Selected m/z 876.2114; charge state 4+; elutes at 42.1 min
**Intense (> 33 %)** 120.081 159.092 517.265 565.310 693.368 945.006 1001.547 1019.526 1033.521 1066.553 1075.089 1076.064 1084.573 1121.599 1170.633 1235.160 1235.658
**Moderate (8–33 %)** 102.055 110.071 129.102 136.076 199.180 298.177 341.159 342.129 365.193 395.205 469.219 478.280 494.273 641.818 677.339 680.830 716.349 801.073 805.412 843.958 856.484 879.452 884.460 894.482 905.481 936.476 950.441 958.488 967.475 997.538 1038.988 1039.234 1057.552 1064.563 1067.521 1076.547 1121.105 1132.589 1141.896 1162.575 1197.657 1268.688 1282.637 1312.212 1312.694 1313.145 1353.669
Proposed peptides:
  TTLITHQDGVTDAFLTTGRVLVEPGWQAVYGR [almost certain]
Modifications: none; Monoisotopic mass: 3500.8052 Da; Mass error: +3.2 ppm; Cleavages seen: 18 of 31; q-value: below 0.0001; Organism: Akkermansia muciniphila
Assigned peaks:
102.055  imm E
110.071  imm H
120.081  imm F
136.076  imm Y
159.092  imm W
298.177  b3-H2O
341.159  int PGW
395.205  y3
469.219  int PGWQ
494.273  y4
517.265  y9++
565.310  y5
641.818  b12++
677.339  b13++
693.368  y6
843.958  y15++
879.452  y7
894.482  y16++
936.476  y8
945.006  y17++
967.475  b9
1001.547  y18++
1033.521  y9
1064.563  b20++
1066.553  b10
1075.089  y19++
1121.105  b21++
1121.599  b21++ M+1
1162.575  y10
1170.633  b22++
1235.160  b23++
1235.658  b23++ M+1
1282.637  b12
1353.669  b13
Another precursor seems to contribute: NIHILADQNPDEALSIMDSYLKK (3+, m/z 876.79): b3 365.193, b4 478.280, y7 884.460, b8 905.481, y8 997.538, b9 1019.526, y9 1084.573, y10 1197.657, y11 1268.688

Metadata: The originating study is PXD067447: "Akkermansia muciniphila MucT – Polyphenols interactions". Sample species: Akkermansia muciniphila ATCC BAA-835. The peptides come from proteins digested with trypsin. For these measurements the instrument was Orbitrap Exploris 480 and fragmentation was done by HCD.